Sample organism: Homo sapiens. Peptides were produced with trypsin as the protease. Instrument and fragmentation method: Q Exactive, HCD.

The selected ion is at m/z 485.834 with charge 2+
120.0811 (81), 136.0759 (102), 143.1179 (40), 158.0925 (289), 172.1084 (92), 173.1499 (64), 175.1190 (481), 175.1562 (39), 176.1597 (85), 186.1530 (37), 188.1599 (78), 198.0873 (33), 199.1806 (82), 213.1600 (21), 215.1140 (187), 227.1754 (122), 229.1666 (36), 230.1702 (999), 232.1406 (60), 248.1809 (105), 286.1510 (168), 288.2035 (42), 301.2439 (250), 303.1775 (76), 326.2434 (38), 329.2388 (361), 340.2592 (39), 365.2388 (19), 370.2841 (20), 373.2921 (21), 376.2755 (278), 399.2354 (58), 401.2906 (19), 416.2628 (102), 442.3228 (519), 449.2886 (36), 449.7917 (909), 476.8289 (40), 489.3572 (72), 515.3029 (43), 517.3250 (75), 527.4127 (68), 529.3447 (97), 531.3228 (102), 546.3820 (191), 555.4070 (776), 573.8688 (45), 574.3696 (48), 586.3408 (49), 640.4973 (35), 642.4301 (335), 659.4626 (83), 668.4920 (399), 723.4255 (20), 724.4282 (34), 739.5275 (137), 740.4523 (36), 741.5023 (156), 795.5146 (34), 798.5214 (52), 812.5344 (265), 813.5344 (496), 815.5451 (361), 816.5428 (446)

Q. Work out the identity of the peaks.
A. 230.17 cleaved tag, 555.41 b3, 442.32 b2, 175.12 y1, 668.49 b4, 329.24 b1, 642.43 y6, 158.09 y1-17, 301.24 a1, 215.11 y2-17, 286.15 y3-17, 739.53 b5, 227.18 int. LL, 416.26 y4, 529.34 y5, 199.18 int. LL-28, 303.18 y3, 527.41 a3, 232.14 y2, 399.24 y4-17, 476.83 p-18^2, 340.26 int. LLL, 640.50 a4

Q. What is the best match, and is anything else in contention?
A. [TMT6plex]-VLLLAGR 99%

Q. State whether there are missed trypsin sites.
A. No, none.

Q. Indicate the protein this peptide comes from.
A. Major centromere autoantigen B (CENPB, P07199), residues 292 to 298.

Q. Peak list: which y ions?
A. y1, y2, y3, y4, y5 and y6.

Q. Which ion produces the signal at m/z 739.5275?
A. The annotation at m/z 739.5275 is b5, which stands for the first 5 residues (VLLLA), charge 1+.